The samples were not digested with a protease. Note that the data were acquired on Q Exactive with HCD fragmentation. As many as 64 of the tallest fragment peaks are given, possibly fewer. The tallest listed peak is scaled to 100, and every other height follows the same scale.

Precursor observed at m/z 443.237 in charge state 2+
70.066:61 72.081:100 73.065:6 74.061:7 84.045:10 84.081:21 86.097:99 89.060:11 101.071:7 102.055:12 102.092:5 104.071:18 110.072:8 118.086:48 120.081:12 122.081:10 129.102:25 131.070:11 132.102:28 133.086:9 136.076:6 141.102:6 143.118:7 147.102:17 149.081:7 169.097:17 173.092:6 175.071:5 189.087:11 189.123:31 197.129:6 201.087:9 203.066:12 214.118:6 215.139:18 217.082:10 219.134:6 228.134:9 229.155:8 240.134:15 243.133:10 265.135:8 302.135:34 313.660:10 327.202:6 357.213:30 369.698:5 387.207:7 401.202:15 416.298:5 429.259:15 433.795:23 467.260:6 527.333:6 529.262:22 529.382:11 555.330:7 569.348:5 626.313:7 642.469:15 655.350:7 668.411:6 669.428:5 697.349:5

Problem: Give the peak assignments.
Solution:
ion	m/z
y1 +V	118.086
y2 +A	189.123
y4 +PA	357.213
b2 +SD	203.066
b3 +V	302.135
b4 +V	401.202
b5 +Q	529.262
b6 +P	626.313
b7 +A	697.349
a2	175.071
internal PAA	240.134
internal VVQ	327.202
Imm-P	70.066
Imm-V	72.081
Imm-Q-NH3	84.045
Imm-Q	101.071

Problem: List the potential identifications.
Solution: SDVVQPAAV
Confidence: 0.99